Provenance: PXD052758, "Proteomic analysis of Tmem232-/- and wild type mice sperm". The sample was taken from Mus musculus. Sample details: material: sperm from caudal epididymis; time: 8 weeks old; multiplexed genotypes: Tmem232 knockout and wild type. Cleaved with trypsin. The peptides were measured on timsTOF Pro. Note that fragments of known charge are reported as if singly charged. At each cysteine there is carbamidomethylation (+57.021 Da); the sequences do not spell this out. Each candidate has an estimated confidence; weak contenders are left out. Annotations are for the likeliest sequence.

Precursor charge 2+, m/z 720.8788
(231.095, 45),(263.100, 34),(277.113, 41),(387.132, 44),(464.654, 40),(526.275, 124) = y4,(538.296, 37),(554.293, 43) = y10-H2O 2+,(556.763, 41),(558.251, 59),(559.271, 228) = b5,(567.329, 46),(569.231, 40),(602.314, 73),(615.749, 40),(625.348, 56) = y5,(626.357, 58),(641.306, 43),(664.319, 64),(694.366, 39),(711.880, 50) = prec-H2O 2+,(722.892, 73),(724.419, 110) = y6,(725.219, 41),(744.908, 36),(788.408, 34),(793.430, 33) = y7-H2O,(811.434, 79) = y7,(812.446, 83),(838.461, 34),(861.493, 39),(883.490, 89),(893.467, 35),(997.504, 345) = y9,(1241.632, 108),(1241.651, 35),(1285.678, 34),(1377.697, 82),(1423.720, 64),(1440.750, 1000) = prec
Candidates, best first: {"ISDKDASVVGFFR": "99%"}
PTMs: none; Formula: C65H101N17O20; Precursor mass error: +1.5 ppm; Intensity explained: 57%; Cleavages seen: 6 of 12; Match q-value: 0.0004; Protein match: Protein disulfide-isomerase A3 (Pdia3, P27773); Species: Mus musculus; Peptide ends: one end was not made by the enzyme; Stretches of unproven order: I1-K4, G10-R13